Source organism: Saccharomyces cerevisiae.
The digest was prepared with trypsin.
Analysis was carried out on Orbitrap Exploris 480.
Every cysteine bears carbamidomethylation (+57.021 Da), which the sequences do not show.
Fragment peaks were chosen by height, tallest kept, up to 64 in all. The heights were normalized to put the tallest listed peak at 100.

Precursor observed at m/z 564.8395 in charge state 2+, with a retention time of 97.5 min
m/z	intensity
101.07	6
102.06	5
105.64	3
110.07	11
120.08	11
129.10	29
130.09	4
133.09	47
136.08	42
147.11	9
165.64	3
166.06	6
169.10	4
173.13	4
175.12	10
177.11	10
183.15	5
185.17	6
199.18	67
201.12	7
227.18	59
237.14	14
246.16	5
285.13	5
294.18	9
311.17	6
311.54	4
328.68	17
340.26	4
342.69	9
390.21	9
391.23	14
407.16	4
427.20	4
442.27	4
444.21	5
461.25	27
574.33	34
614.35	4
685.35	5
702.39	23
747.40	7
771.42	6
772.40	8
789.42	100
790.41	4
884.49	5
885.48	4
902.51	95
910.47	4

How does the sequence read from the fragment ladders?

A neutral mass of 1127.664 Da follows from the precursor at m/z 564.8395 with charge 2+.

Starting from water plus a proton (19.018), the y series reads from the C-terminus:
y1 175.12: +156.10 = R
y3 390.21: +215.09 = a gap (could be N + T, or Q + S, in either order)
y4 461.25: +71.04 = A
y5 574.33: +113.08 = L/I
y6 702.39: +128.06 = Q
y7 789.42: +87.03 = S
y8 902.51: +113.09 = L/I
Delta (MH+ - last y): 226.16 = a gap consistent with L/I + L/I

Series: b; read from: N-terminus; start: a proton (1.007):
b2 227.18: +226.17 = a gap consistent with L/I + L/I
b3 340.26: +113.08 = L/I

Result: (226.17 Da)LSQLA(215.09 Da)R, incomplete where a mass is shown. Mass does not tell L from I, so L stands for either.

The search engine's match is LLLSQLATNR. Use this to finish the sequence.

LL accounts for the 226.17 gap (calc. 226.168).
TN accounts for the 215.09 gap (calc. 215.091).
Calculated mass 1127.666 Da; observed 1127.664 Da.

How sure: 0.99
Fragment matches: immonium Q = 101.07, internal LS-CO = 173.13, y1 = 175.12, a2 = 199.18, internal LS = 201.12, b2 = 227.18, b3 = 340.26, y6-H2O 2+ = 342.69, y3 = 390.21, y4-NH3 = 444.21, y4 = 461.25, y5 = 574.33, y6 = 702.39, y7-H2O = 771.42, y7-NH3 = 772.40, y7 = 789.42, y8-H2O = 884.49, y8-NH3 = 885.48, y8 = 902.51